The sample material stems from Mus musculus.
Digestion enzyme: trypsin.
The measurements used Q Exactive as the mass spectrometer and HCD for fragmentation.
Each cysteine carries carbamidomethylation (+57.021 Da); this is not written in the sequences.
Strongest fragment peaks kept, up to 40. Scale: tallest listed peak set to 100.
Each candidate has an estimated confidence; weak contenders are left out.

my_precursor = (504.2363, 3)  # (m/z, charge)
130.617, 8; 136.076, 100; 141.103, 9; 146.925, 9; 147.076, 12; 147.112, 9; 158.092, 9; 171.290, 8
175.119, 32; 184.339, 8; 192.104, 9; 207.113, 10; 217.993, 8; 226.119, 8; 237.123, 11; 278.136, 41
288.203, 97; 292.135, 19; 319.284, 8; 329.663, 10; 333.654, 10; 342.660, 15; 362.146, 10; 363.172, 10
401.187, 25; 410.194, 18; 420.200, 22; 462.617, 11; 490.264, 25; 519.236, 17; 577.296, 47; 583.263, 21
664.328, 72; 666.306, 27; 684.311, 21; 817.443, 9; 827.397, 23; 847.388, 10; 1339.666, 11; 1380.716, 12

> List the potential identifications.
PAGHGYTYSSSDIR
Estimated probability: 99%
Runners-up: n/a

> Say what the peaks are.
mz,ion
136.076,imm. Y
141.103,a2
158.092,y1-NH3
175.119,y1
226.119,b3
237.123,y4-NH3^2
288.203,y2
292.135,b6^2
333.654,b7-H2O^2
342.660,b7^2
420.200,b5
490.264,y4
577.296,y5
583.263,b6
664.328,y6
666.306,b7-H2O
684.311,b7
827.397,y7

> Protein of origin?
Latent-transforming growth factor beta-binding protein 2 (Ltbp2, O08999), residues 712 to 725.